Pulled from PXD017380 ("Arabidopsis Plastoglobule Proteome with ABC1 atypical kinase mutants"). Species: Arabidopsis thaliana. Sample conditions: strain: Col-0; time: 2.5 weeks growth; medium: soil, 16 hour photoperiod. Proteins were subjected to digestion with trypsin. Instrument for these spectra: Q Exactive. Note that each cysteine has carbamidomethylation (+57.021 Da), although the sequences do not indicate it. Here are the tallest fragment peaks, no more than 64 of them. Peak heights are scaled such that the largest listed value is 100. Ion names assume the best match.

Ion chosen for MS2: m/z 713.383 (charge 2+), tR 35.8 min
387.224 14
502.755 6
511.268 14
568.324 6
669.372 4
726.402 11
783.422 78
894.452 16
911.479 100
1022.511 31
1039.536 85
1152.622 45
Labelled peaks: 387.224 = b4, 511.268 = y9-18^2+, 568.324 = y4, 669.372 = y5, 726.402 = y6, 783.422 = y7, 894.452 = y8-17, 911.479 = y8, 1022.511 = y9-17, 1039.536 = y9, 1152.622 = y10
Sequence: SSVLQQGGTFVFR
Probability: 99%
Molecular formula: C64H100N18O19 | Cleavages seen: 7 of 12 | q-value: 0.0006 | Order not fixed by the main ion series: S1-V3, F10-R13